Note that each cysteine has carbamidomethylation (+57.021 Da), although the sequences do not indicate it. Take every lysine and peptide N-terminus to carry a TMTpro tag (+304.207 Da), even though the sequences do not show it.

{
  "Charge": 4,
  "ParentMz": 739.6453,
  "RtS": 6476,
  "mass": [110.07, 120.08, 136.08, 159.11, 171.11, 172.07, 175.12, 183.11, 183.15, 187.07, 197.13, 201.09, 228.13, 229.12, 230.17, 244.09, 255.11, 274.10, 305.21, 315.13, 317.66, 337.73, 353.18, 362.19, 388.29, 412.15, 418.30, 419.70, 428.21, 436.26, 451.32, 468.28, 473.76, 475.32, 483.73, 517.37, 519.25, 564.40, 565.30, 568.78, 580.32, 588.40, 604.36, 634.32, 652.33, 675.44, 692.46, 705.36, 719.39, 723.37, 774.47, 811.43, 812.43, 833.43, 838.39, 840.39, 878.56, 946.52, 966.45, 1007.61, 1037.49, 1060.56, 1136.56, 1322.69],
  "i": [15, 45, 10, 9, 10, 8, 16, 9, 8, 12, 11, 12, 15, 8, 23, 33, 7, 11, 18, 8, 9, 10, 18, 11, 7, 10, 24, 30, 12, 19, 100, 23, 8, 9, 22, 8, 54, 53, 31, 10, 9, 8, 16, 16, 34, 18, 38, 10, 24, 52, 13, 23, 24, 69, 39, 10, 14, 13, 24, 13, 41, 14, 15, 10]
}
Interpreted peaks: 451.32 (y1 +K); 564.40 (y2 +L); 692.46 (y3 +Q); 878.56 (y5 +SV); 1007.61 (y6 +E); 436.26 (b1 +M); 565.30 (b2 +E); 652.33 (b3 +S); 723.37 (b4 +A); 838.39 (b5 +D); 966.45 (b6 +Q); 1037.49 (b7 +A); 1136.56 (b8 +V); 675.44 (y3-NH3); 634.32 (b3-H2O); 705.36 (b4-H2O); 274.10 (internal SAD); 315.13 (internal ADQ); 428.21 (internal AELN); 305.21 (tag ion)
Leading candidate: MESADQAVAELNGTQVESVQLK 99%
Formula: C113[13C]14H213N29[15N]4O44S
Error: +0.2 ppm
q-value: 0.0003
Protein: Negative elongation factor E (NELFE, P18615)
Species: Homo sapiens
Measured neutral mass: 2954.552 Da

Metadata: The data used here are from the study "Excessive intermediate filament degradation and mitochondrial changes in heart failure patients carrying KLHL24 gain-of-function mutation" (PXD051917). Material from Homo sapiens was analysed. Proteins were subjected to digestion with trypsin. The spectra come from Orbitrap Exploris 480, and fragmentation was by HCD.